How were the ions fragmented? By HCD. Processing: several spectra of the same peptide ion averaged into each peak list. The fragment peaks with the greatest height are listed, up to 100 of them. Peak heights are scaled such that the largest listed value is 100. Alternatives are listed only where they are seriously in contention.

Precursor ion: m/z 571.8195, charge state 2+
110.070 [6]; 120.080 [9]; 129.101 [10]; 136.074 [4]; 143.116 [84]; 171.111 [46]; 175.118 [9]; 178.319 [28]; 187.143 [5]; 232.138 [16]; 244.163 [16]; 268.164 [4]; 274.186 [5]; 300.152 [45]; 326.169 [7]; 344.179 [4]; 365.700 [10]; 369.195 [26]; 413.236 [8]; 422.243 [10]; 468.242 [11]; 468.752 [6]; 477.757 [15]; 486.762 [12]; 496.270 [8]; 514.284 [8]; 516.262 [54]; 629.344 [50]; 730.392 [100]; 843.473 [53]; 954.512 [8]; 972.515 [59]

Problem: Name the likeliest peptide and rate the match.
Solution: GIELTLFHGR
Probability correct: 0.99

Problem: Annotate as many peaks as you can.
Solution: 110.070 = imm(H); 120.080 = imm(F); 143.116 = a2; 171.111 = b2; 175.118 = y1; 232.138 = y2; 300.152 = b3; 326.169 = internal ELT-H2O; 344.179 = internal ELT; 365.700 = y6^2+; 369.195 = y3; 413.236 = b4; 422.243 = y7^2+; 477.757 = y8-H2O^2+; 486.762 = y8^2+; 496.270 = b5-H2O; 514.284 = b5; 516.262 = y4; 629.344 = y5; 730.392 = y6; 843.473 = y7; 954.512 = y8-H2O; 972.515 = y8

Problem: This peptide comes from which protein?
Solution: Phosphoenolpyruvate carboxylase (ppc, P00864), residues 572 to 581.